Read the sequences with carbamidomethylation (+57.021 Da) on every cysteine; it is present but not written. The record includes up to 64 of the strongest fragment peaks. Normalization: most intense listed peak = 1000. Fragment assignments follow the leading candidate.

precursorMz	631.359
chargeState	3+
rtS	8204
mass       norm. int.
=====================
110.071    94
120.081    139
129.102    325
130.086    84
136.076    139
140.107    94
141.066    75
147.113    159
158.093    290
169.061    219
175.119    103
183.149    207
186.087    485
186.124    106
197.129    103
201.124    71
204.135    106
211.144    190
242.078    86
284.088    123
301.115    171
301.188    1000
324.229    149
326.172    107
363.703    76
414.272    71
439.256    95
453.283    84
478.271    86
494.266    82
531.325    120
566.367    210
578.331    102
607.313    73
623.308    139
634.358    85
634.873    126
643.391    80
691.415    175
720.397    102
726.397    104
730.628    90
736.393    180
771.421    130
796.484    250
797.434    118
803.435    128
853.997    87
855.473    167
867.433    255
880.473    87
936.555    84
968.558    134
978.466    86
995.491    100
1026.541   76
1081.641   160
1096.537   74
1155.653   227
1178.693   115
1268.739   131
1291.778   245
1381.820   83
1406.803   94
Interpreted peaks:
147.113 y1
204.135 y2
301.188 y3
414.272 y4
634.358 y6
771.421 y7
478.271 y8^2
1155.653 y10
578.331 y10^2
1268.739 y11
634.873 y11^2
1381.820 y12
691.415 y12^2
796.484 y14^2
531.325 y14^3
853.997 y15^2
186.087 b2
301.115 b3
129.102 y1-H2O
130.086 y1-NH3
186.124 y2-H2O
169.061 b2-NH3
284.088 b3-NH3
607.313 b6-NH3
720.397 b7-NH3
158.093 a2
183.149 internal PI-CO
201.124 internal IS
211.144 internal PI
324.229 internal PIL
326.172 internal DPI
439.256 internal DPIL
110.071 imm. H
136.076 imm. Y
Best candidate: NADPILISLK(+56.03)HGYIPGK
Confidence in the match: 90%
Modifications: propionylation on K10 | Monoisotopic mass: 1891.0567 Da | Explained intensity: 63% | Protein: Coronin-1C (CORO1C, Q9ULV4) | Protein positions: 382-398 | Residues the ladder does not order: N1-A2, P4-I5, S8-L9, G12-Y13

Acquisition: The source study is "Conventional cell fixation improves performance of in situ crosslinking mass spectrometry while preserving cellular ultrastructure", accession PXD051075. Species in the dataset: Escherichia coli and Homo sapiens. Experimental condition: strain: A549; material: cells; treatment: no fixation; dose: 1 mM labeling reagent; time: 30 min labeling; medium: Ham's F-12K with 10% FBS. Digested with trypsin. The measurements used Orbitrap Eclipse as the mass spectrometer and HCD for fragmentation.